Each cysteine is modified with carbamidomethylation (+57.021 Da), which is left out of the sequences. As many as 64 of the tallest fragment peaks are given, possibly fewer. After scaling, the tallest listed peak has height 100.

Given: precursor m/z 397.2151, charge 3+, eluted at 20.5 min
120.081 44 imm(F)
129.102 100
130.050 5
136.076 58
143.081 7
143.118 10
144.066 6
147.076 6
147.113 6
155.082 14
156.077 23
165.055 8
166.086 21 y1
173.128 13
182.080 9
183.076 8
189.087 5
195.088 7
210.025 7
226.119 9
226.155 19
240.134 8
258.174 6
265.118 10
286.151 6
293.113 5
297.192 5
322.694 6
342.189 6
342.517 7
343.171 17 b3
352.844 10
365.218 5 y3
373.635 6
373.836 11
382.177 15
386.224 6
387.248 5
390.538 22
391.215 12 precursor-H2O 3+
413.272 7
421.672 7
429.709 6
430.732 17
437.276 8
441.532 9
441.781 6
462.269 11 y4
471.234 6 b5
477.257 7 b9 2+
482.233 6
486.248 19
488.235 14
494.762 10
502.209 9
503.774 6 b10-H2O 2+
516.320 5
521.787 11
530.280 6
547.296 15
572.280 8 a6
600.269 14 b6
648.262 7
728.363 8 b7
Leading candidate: RADAGEKPKAF [0.99]
Precursor error: -1.4 ppm
Bond coverage: 7 of 10
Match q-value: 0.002
Protein match: Glutamine--tRNA ligase (QARS1, P47897)
Position in protein: 667-677
Taxon: Homo sapiens
Precursor neutral mass: 1188.623 Da

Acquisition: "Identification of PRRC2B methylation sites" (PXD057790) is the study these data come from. Taxonomy: Homo sapiens. Conditions of this sample: strain: HEK 293T; extract: chymotrypsin digest. Enzyme used for proteolysis: chymotrypsin. Instrument = Q Exactive; fragmentation = HCD.